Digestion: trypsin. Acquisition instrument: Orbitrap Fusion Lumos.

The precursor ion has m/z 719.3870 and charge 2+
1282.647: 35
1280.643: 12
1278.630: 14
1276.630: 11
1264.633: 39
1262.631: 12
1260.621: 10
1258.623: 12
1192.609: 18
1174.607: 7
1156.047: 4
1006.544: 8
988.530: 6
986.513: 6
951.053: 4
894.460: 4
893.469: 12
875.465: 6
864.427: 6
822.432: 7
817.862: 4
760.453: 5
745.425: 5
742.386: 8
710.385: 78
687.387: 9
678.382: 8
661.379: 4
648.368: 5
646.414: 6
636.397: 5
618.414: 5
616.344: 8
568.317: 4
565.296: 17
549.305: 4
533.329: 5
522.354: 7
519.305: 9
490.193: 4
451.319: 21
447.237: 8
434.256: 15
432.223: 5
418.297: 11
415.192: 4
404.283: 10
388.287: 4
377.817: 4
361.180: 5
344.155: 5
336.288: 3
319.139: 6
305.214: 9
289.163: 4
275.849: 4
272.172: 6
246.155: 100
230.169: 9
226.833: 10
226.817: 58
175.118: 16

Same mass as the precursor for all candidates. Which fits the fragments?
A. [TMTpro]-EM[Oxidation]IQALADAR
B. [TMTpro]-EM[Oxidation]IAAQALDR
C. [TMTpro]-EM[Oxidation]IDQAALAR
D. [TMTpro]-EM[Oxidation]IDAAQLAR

[TMTpro]-EM[Oxidation]IQALADAR, choice A.

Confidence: confident
Annotation: 175.118: y1; 246.155: y2; 305.214: tag ion; 344.155: y3-NH3; 361.180: y3; 415.192: y4-NH3; 432.223: y4; 434.256: b1; 616.344: y6; 687.387: p-CH4SO 2+; 710.385: p-H2O 2+; 822.432: b4; 875.465: b5-H2O; 893.469: b5; 986.513: y9-H2O; 988.530: b6-H2O; 1006.544: b6; 1174.607: b8-H2O; 1192.609: b8